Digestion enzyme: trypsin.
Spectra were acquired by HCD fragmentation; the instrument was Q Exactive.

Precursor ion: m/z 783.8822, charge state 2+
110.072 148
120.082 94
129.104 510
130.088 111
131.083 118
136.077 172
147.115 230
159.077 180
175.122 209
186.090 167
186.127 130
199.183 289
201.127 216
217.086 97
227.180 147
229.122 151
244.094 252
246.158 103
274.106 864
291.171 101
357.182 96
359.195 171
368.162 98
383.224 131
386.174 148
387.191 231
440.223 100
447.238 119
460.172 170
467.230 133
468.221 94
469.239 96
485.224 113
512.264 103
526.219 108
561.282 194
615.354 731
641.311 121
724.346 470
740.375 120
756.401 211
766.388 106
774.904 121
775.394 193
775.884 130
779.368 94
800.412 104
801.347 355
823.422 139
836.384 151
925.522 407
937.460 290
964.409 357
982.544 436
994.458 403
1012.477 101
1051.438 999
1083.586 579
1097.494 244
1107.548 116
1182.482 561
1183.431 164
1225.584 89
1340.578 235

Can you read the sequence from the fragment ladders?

Given a precursor m/z of 783.8822 and a charge of 2+, the neutral mass equals 1565.750 Da.

The y series goes from the C-terminus, and its starting value is water plus a proton (19.018):
y1 175.122: +156.104 = R
y 447.238: +272.116 = an unassigned stretch
y 561.282: +114.044 = N
y 724.346: +163.064 = Y
y 823.422: +99.076 = V
y 937.460: +114.038 = N
y 1097.494: +160.034 = C(+57.02)
y 1340.578: +243.084 = a gap consistent with D + Q, or E + N, or G + W
What remains between the final y ion and the whole peptide (MH+)? 226.18 = possibly L/I + L/I

So far the sequence reads (226.18 Da)(243.084 Da)C[Carbamidomethyl]NVYN(272.116 Da)R, with masses in place of the unread parts.

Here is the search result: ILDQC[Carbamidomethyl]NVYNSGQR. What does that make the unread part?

The gap of 226.18 is IL, calculated 226.168.
The gap of 243.084 is DQ, calculated 243.086.
The gap of 272.116 is SGQ, calculated 272.112.
The whole peptide comes to 1565.726 Da, against 1565.750 measured.

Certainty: confident, 99%
What each peak is: [(136.077, "immonium Y"), (175.122, "y1"), (199.183, "a2"), (227.180, "b2"), (447.238, "y4"), (469.239, "y8^2+"), (561.282, "y5"), (724.346, "y6"), (823.422, "y7"), (937.460, "y8"), (1097.494, "y9"), (1340.578, "y11")]